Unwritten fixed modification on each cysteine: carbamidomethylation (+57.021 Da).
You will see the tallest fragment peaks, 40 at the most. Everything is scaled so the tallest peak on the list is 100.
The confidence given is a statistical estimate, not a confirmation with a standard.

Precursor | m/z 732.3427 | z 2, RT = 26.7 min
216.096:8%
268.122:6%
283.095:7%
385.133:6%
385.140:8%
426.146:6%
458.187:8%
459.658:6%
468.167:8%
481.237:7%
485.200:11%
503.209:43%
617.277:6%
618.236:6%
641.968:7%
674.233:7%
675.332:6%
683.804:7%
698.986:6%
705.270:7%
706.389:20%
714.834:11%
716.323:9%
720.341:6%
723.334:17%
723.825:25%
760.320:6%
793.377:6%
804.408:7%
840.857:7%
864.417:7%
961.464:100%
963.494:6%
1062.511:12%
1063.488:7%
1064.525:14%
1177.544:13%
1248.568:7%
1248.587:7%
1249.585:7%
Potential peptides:
1. TNADTPQ(+0.98)MASDAIK (likely, 70%)
Neutral mass: 1462.671 Da
Labelled peaks: 961.464 [y9] | 503.209 [b5] | 723.825 [prec-NH3++] | 723.334 [prec-H2O++] | 1177.544 [y11] | 1062.511 [y10] | 485.200 [b5-H2O] | 216.096 [b2] | 864.417 [y8] | 1249.585 [y12 isotope] | 481.237 [y9++] | 1248.587 [y12] | 385.133 [b4-NH3]

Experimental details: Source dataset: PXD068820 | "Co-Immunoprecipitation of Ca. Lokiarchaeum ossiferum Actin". Derived from Candidatus Lokiarchaeum ossiferum. The sample: material: formaldehyde-crosslinked cell lysate; treatment: anti-Lokiactin antibody pull-down; extract: immunoprecipitation, on-bead digest. Digestion enzyme: trypsin. Mass spectrometer used: timsTOF HT.